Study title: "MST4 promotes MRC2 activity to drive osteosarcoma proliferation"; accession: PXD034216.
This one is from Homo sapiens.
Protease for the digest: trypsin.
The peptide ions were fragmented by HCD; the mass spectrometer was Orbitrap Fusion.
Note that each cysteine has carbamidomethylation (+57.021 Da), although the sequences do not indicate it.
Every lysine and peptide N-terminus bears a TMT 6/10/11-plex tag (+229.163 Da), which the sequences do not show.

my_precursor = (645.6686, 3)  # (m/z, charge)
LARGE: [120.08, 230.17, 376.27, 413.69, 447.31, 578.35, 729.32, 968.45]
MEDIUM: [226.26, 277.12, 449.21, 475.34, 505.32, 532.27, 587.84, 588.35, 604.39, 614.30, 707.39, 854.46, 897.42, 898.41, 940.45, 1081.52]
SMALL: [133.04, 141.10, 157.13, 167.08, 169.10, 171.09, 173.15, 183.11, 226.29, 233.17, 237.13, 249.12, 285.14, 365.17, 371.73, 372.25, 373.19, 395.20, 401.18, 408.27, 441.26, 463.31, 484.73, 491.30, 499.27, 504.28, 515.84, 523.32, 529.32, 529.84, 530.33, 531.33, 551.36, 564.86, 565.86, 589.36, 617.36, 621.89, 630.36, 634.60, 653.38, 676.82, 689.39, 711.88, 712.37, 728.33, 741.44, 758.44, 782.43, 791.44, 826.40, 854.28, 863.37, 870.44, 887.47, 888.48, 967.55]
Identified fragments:
- imm. F, 120.08
- internal-PA-28, 141.10
- internal-PA, 169.10
- cleaved tag, 230.17
- internal-FE-28, 249.12
- internal-FE, 277.12
- y1, 376.27
- y2, 447.31
- b3, 499.27
- y3, 578.35
- b4, 614.30
- y4-18, 689.39
- y4, 707.39
- b5, 729.32
- y5, 854.46
- b7, 897.42
- a8, 940.45
- y6, 967.55
- b8, 968.45
- b9, 1081.52
Possible identities:
* GPDDDPAALFEMAK 99%
Formula: C80[13C]8H137N17[15N]2O27S; Source protein: Sacsin (SACS, Q9NZJ4); Position in protein: 1784-1797; Precursor neutral mass: 1933.984 Da; Order not fixed by the main ion series: G1-D3, P6-A7